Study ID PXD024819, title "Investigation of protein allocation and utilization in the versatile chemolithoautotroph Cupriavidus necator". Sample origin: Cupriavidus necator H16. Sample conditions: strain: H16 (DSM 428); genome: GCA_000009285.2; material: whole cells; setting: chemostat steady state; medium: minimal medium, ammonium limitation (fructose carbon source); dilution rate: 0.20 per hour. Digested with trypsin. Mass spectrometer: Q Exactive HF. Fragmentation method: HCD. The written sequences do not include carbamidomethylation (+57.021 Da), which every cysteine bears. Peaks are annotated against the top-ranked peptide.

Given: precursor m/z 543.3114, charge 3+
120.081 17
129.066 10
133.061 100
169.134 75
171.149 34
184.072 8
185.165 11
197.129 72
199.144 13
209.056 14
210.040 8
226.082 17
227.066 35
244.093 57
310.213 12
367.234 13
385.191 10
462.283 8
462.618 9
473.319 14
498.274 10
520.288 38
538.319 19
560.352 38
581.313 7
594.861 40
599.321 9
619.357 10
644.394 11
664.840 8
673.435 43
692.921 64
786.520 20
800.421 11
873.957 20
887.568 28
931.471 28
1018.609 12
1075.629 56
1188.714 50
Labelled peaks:
mz,ion
169.134,PV-CO internal
197.129,PV internal
226.082,b2-H2O
227.066,b2-NH3
244.093,b2
310.213,PVI internal
367.234,PVIG internal
462.283,y13 3+
462.618,y13 3+ isotope
473.319,y4
498.274,PVIGM internal
538.319,y10 2+
560.352,y5
594.861,y11 2+
599.321,PVIGMT internal
644.394,y12 2+
673.435,y6
692.921,y13 2+
786.520,y7
887.568,y8
1018.609,y9
1075.629,y10
1188.714,y11
Plausible peptides:
  DQPVIGMTILSGLRK	99%
Elemental formula: C71H126N20O21S
Monoisotopic mass: 1626.9127 Da
Share of listed intensity explained: 67%
Source protein: DUF2147 domain-containing protein (H16_A3181, Q0K6W5)
Residues: 86-100
Taxon: Cupriavidus necator
Observed mass: 1626.912 Da